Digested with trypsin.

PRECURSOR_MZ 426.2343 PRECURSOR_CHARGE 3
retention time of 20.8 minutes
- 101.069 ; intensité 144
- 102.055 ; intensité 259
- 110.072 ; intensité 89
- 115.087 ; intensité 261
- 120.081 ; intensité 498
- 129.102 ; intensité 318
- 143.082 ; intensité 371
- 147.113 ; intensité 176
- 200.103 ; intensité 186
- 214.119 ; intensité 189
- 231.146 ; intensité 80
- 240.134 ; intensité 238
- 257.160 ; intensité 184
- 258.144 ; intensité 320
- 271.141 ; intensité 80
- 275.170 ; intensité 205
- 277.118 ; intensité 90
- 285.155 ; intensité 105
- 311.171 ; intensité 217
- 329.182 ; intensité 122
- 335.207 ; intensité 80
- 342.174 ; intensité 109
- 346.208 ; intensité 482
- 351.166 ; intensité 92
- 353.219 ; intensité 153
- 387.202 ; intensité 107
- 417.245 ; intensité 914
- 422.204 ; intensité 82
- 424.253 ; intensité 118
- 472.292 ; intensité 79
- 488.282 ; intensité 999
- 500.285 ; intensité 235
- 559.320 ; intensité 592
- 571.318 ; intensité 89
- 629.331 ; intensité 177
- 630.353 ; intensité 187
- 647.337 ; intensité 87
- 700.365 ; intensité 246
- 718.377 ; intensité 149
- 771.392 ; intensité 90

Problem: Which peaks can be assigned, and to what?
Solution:
102.06: a1
115.09: int(AA-CO)
120.08: imm F
129.10: y1-H2O
143.08: int(AA)
147.11: y1
200.10: int(AQ)
214.12: int(AAA)
240.13: b2-H2O
257.16: y2-H2O
258.14: b2
271.14: int(AAQ)
275.17: y2
277.12: int(FE)
285.16: int(AAAA)
329.18: y3-NH3
342.17: int(AAAQ)
346.21: y3
353.22: b3-H2O
417.25: y4
488.28: y5
500.29: b4-H2O
559.32: y6
629.33: b5-H2O
630.35: y7
647.34: b5
700.37: b6-H2O
718.38: b6

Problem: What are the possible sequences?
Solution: EKIFEAAAAAQK
Certainty: very strong, 99%

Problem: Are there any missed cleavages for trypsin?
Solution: The chain stayed uncut after K2, which makes 1.

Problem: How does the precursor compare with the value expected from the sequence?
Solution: The calculated m/z is 426.2347, so the error is -1.0 ppm.

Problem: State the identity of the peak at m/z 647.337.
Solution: m/z 647.337 corresponds to b5, i.e. the first 5 residues (EKIFE), charge 1+.

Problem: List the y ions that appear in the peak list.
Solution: y1, y2, y3, y4, y5, y6 and y7.